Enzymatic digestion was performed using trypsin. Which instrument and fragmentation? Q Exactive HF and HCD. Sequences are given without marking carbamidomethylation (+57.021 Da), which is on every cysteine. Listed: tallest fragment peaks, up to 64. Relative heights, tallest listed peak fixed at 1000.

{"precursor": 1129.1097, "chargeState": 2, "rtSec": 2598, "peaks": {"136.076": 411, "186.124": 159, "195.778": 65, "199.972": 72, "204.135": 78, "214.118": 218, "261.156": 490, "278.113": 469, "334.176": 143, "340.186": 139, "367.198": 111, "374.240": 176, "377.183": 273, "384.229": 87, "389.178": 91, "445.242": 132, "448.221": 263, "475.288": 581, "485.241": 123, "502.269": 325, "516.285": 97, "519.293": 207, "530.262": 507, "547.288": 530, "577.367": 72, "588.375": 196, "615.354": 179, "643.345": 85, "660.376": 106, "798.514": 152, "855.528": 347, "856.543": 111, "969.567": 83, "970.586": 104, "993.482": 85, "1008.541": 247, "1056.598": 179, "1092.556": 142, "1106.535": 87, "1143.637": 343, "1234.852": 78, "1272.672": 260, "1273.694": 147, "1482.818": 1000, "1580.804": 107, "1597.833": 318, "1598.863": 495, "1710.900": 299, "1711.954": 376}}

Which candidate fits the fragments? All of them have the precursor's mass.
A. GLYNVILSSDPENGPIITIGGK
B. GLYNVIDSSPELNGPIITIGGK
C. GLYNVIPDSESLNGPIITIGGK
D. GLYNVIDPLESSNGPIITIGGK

Which one? D, GLYNVIDPLESSNGPIITIGGK.

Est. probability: 0.99
Ions assigned: 136.076 imm Y; 186.124 y2-H2O; 204.135 y2; 214.118 int NV; 261.156 y3; 278.113 int YN; 334.176 b3; 340.186 int PLE; 374.240 y4; 377.183 int YNV; 448.221 b4; 475.288 y5; 519.293 a5; 530.262 b5-NH3; 547.288 b5; 588.375 y6; 643.345 b6-NH3; 660.376 b6; 798.514 y8; 855.528 y9; 969.567 y10; 1056.598 y11; 1143.637 y12; 1272.672 y13; 1482.818 y15; 1580.804 y16-NH3; 1597.833 y16; 1710.900 y17